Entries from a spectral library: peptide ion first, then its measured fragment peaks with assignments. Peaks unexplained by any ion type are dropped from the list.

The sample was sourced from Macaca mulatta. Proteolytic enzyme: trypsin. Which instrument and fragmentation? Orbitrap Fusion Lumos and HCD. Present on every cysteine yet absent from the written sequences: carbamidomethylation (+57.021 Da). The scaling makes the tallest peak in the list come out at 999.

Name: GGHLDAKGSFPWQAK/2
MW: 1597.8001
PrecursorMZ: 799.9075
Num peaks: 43
147.113 99 y1
159.092 76 immonium W
200.139 59 y2-H2O
201.124 82 y2-NH3
218.151 259 y2
223.156 92 int HL-CO
224.115 147 a3
234.099 188 b3-H2O
251.151 189 int HL
252.109 999 b3
284.139 163 int PW
328.198 102 y3-H2O
329.183 192 y3-NH3
337.199 208 a4
346.209 215 y3
365.194 304 b4
412.200 267 b9^2+
462.207 83 b5-H2O
480.222 465 b5
523.261 110 a6
532.290 139 y4
551.260 354 b6
629.343 648 y5
674.352 87 y12^2+
679.352 155 b7
726.850 104 b14^2+
742.891 115 y13^2+
776.397 103 y6
790.902 102 p-H2O^2+
791.404 170 p-NH3^2+
823.396 98 b9
863.436 76 y7
902.452 106 y8-H2O
920.465 455 y8
942.476 101 a10
952.464 162 b10-H2O
970.478 417 b10
1048.555 337 y9
1119.598 312 y10
1234.620 521 y11
1253.616 161 b12
1347.695 341 y12
1381.674 122 b13
Probability correct: 99%